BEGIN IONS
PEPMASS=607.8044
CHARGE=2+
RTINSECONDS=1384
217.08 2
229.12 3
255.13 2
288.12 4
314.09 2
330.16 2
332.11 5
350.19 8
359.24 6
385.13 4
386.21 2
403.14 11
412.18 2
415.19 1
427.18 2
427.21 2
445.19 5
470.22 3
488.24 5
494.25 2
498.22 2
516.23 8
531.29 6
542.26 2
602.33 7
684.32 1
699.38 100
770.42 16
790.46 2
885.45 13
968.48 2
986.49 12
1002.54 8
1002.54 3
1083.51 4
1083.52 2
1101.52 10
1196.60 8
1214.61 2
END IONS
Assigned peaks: 359.24 y3 +ALR | 531.29 y5 +GD | 602.33 y6 +A | 699.38 y7 +P | 350.19 y7²⁺ | 770.42 y8 +A | 885.45 y9 +D | 986.49 y10 +T | 1101.52 y11 +D | 229.12 b2 +ID | 330.16 b3 +T | 445.19 b4 +D | 516.23 b5 +A | 684.32 b7 +PA | 968.48 y10-H2O | 1083.51 y11-H2O | 542.26 y11-H2O²⁺ | 427.18 b4-H2O | 498.22 b5-H2O | 488.24 a5 | 217.08 int(DT) | 288.12 int(TDA) | 332.11 int(DTD) | 403.14 int(DTDA) | 412.18 int(PAGDA)
Likeliest peptide: IDTDAPAGDALR
ID confidence: confident
Precursor mass error: +0.3 ppm
Share of listed intensity explained: 85%
Cleavages seen: 8 of 11
Measured neutral mass: 1213.594 Da
Order not shown by the fragments: G8-D9, A10-R12

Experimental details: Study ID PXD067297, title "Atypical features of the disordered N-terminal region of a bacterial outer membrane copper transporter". The sample was prepared from Caulobacter vibrioides NA1000. The sample: strain: NA1000; medium: PYE. The peptides come from proteins digested with trypsin. The measurements were made on timsTOF Pro.